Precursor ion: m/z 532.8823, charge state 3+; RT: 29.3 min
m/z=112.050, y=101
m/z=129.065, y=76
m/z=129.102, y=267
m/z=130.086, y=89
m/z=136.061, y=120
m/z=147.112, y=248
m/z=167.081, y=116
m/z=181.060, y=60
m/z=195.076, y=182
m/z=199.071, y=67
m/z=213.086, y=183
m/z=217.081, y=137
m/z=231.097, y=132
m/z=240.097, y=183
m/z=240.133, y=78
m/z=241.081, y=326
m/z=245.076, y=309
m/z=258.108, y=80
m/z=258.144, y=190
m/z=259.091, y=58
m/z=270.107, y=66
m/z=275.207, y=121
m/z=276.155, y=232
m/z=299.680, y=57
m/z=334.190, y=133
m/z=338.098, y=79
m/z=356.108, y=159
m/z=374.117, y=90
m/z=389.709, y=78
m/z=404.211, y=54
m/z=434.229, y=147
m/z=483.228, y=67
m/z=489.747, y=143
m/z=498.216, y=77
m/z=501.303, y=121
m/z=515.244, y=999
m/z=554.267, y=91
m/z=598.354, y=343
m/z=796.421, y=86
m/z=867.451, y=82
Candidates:
* EEDEEAES(ph)PPEKK (confidence 99%)
Modifications: phosphorylation on S8
Formula: C62H98N15O32P
Intensity explained: 39%
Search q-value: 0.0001
Precursor neutral mass: 1595.625 Da
Annotation:
y1: 147.112
y2: 275.207
y4: 501.303
y5: 598.354
y5^2+: 299.680
b2: 259.091
b3: 374.117
y1-18: 129.102
y1-17: 130.086
y6-98^2+: 334.190
y7-98: 796.421
y8-98: 867.451
y8-98^2+: 434.229
b2-18: 241.081
b3-18: 356.108
a2: 231.097

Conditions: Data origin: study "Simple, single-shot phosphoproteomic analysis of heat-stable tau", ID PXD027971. The study covers Macaca mulatta and Rattus norvegicus. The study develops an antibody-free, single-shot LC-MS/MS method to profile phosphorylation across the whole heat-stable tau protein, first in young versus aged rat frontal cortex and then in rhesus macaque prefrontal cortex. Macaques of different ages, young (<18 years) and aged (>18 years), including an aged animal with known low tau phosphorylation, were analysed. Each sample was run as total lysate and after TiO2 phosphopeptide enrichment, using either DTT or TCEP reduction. Digestion was done with trypsin. The measurements were made on Q Exactive.